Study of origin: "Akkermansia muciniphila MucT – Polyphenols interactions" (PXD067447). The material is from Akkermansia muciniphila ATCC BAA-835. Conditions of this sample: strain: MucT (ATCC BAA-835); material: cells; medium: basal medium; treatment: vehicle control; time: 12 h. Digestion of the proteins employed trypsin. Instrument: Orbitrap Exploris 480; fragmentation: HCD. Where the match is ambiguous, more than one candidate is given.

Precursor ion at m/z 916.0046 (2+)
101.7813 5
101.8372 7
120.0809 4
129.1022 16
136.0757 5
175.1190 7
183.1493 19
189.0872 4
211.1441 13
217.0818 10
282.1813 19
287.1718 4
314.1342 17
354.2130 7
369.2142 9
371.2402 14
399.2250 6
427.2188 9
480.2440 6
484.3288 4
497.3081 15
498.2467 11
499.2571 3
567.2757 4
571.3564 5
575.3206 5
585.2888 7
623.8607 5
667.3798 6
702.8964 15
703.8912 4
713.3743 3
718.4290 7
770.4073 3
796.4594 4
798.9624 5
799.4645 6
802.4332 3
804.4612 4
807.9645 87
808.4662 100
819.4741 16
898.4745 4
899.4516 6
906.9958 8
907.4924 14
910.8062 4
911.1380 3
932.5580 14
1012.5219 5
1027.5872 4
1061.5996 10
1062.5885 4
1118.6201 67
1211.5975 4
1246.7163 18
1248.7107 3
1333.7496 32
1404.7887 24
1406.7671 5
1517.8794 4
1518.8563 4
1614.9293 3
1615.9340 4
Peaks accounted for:
175.1190	y1 +R
371.2402	y3 +PV
484.3288	y4 +L
571.3564	y5 +S
718.4290	y6 +F
819.4741	y7 +T
932.5580	y8 +I
1061.5996	y9 +E
1118.6201	y10 +G
1246.7163	y11 +K
623.8607	y11++
1333.7496	y12 +S
667.3798	y12++
1404.7887	y13 +A
702.8964	y13++
1517.8794	y14 +I
1614.9293	y15 +P
807.9645	y15++
217.0818	b2 +SE
314.1342	b3 +P
427.2188	b4 +I
585.2888	b6 +AS
770.4073	b8 +KG
899.4516	b9 +E
1012.5219	b10 +I
354.2130	y3-NH3
798.9624	y15-H2O++
480.2440	b5-H2O
567.2757	b6-H2O
189.0872	a2
399.2250	a4
906.9958	precursor-H2O++
907.4924	precursor-NH3++
183.1493	int(PI-CO)
211.1441	int(PI)
282.1813	int(PIA)
287.1718	int(ASK)
369.2142	int(PIAS)
497.3081	int(PIASK)
120.0809	imm F
799.4645	y15-H2O++ M+1
808.4662	y15++ M+1
1615.9340	y15 M+1
Sequence: SEPIASKGEITFSLPVR, 0.99
Chemical formula: C82H135N21O26
Theoretical neutral mass: 1829.9887 Da
Error: +3.2 ppm
Bond coverage: 14 of 16
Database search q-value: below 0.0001
Source protein: Enterotoxin (Amuc_0216, B2UMB0)
Location: 337-353
Protein's organism: Akkermansia muciniphila
Measured neutral mass: 1829.995 Da
Residues the ladder does not order: S1-E2, P15-V16